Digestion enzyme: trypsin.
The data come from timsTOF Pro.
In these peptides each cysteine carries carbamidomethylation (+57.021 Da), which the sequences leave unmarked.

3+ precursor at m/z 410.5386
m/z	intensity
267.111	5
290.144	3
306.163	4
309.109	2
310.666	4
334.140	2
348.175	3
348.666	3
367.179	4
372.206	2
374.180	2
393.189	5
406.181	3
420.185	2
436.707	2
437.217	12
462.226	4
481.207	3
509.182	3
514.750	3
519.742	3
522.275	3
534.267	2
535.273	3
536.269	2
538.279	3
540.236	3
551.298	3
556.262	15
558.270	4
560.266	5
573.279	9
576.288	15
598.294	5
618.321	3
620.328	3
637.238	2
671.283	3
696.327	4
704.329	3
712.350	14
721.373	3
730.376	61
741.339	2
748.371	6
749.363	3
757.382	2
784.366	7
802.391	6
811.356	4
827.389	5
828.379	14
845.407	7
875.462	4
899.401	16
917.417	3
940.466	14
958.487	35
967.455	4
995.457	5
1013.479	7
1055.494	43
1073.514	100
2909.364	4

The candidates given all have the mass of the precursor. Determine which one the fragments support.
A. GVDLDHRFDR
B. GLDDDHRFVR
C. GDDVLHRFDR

A, sequence GVDLDHRFDR.

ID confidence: very strong
Annotation: y2+ at 290.144, y3-NH3+ at 420.185, y3+ at 437.217, b8-NH3++ at 462.226, int(DLDH) at 481.207, b9-NH3++ at 519.742, int(DHRF) at 556.262, y4-NH3+ at 576.288, y5+ at 730.376, y6-H2O+ at 827.389, y6-NH3+ at 828.379, y6+ at 845.407, b8+ at 940.466, y7+ at 958.487, b9+ at 1055.494, y8+ at 1073.514